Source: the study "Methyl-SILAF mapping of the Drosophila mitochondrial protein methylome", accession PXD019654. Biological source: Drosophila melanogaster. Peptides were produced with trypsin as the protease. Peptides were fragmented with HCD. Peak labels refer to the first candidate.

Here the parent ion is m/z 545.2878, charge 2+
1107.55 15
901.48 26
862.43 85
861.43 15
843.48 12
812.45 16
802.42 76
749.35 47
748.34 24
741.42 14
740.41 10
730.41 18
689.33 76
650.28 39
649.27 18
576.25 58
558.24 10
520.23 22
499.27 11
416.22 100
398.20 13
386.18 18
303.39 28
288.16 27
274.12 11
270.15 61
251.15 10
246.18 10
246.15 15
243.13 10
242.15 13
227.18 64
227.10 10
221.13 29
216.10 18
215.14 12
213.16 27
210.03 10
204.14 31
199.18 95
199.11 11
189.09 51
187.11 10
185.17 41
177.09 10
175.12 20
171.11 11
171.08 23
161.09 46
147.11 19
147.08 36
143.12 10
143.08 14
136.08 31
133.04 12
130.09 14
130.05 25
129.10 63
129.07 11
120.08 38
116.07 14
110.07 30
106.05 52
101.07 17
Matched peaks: 147.11 [y1], 204.14 [y2], 416.22 [y4], 576.25 [y5], 689.33 [y6], 802.42 [y7], 901.48 [y8], 189.09 [b2], 288.16 [b3], 129.10 [y1-H2O], 130.09 [y1-NH3], 187.11 [y2-NH3], 398.20 [y4-H2O], 558.24 [y5-H2O], 171.08 [b2-H2O], 270.15 [b3-H2O], 161.09 [a2], 133.04 [immonium C(cam)]
What it could be:
1. TSVLLC[Carbamidomethyl]PDGK: confident, 99%
PTMs: carbamidomethylation on C6
Error: +6.8 ppm
Bonds covered: 7 of 9
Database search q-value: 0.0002
Stretches of unproven order: T1-S2, P7-D8